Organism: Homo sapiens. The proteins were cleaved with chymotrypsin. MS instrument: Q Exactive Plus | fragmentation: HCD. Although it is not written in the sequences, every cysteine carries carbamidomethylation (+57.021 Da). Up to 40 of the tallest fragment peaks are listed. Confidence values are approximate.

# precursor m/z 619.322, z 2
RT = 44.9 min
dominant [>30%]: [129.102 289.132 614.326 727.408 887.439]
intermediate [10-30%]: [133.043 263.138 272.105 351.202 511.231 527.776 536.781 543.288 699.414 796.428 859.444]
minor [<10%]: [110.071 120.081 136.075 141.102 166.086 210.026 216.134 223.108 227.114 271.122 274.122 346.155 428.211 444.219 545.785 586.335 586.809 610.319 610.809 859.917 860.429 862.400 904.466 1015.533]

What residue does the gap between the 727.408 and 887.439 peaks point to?
The spacing comes out at 160.031. That corresponds to cysteine (C) with carbamidomethylation, residue mass 160.031.

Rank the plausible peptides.
SREAVAICKGF [0.99]

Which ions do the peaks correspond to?
120.081 -> immonium F; 133.043 -> immonium C(cam); 166.086 -> y1; 223.108 -> y2; 227.114 -> b2-NH3; 274.122 -> IC internal; 289.132 -> CK internal; 346.155 -> CKG internal; 351.202 -> y3; 444.219 -> b4; 511.231 -> y4; 527.776 -> b10-H2O++; 536.781 -> b10++; 543.288 -> b5; 610.319 -> precursor-H2O++; 610.809 -> precursor-NH3++; 614.326 -> b6; 699.414 -> a7; 727.408 -> b7; 859.444 -> a8; 887.439 -> b8; 1015.533 -> b9

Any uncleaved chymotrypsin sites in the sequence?
No missed sites.

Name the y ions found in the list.
y1, y2, y3 and y4.

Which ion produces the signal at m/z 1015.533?
m/z 1015.533 = b9; the first 9 residues (SREAVAICK), charge 1+.

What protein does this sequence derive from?
Protein kinase C gamma type (PRKCG, P05129), residues 579 to 589.